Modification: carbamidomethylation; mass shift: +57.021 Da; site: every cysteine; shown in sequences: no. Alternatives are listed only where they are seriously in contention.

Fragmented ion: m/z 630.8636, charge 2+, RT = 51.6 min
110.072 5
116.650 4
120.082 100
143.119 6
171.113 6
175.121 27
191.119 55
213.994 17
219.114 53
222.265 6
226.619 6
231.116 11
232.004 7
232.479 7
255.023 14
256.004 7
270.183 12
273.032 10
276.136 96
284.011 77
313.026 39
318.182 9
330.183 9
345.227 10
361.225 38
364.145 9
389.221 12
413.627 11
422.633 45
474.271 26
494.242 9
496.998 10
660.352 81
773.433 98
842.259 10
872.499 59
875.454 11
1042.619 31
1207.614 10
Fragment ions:
immonium F 120.082
int GL-CO 143.119
int GL 171.113
y1 175.121
a2 191.119
b2 219.114
int GLV 270.183
b3 276.136
int FGL 318.182
y3 345.227
a4 361.225
b4 389.221
y4 474.271
y5 660.352
y6 773.433
y7 872.499
y9 1042.619
Top hit: AFGLVLWEVAR - 0.99
Precursor mass error: +7.9 ppm
Bonds covered: 8 of 10
Organism: Homo sapiens
Neutral mass: 1259.713 Da

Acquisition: Origin (species): Homo sapiens. Precursors were fragmented using HCD.